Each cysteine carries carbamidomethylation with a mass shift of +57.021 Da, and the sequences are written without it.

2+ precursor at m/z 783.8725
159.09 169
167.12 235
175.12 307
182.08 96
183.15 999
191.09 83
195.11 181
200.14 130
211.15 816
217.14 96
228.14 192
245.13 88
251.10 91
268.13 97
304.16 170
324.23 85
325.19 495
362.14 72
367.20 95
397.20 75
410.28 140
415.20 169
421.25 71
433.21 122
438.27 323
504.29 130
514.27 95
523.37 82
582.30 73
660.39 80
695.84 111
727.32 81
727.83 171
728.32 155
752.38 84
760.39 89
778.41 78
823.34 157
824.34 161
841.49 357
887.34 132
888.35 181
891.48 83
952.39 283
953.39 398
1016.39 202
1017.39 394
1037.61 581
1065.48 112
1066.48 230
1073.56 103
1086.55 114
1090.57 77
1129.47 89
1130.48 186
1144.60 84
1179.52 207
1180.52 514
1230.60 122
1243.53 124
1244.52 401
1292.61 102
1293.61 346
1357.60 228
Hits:
* LPLNIECFM(+15.99)EER	almost certain, 99%
PTMs: oxidation on M9
Molecular formula: C67H107N17O22S2
Precursor mass error: +5.5 ppm
Explained intensity: 42%
Bond coverage: 9 of 11
Taxon: Bombyx mori
Order not shown by the fragments: L1-P2, F8-M9
Peak labels:
| m/z | ion |
|---|---|
| 175.12 | y1+ |
| 183.15 | a2+ |
| 211.15 | b2+ |
| 304.16 | y2+ |
| 324.23 | b3+ |
| 325.19 | int. PLN |
| 410.28 | a4+ |
| 415.20 | y3-H2O+ |
| 421.25 | b4-NH3+ |
| 433.21 | y3+ |
| 438.27 | b4+ |
| 727.32 | y5+ |
| 823.34 | y6-CH4SO+ |
| 824.34 | y6-CH4SO+ 13C |
| 887.34 | y6+ |
| 952.39 | y7-CH4SO+ |
| 1016.39 | y7+ |
| 1065.48 | y8-CH4SO+ |
| 1129.47 | y8+ |
| 1179.52 | y9-CH4SO+ |
| 1243.53 | y9+ |
| 1292.61 | y10-CH4SO+ |

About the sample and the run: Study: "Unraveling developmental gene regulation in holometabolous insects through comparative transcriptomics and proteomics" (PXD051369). Species sampled: Bombyx mori. Recorded for this sample: material: whole animal; time: egg, freshly laid (white); stage: egg. The digestion used trypsin. Spectra were recorded on Orbitrap Exploris 480 using HCD fragmentation.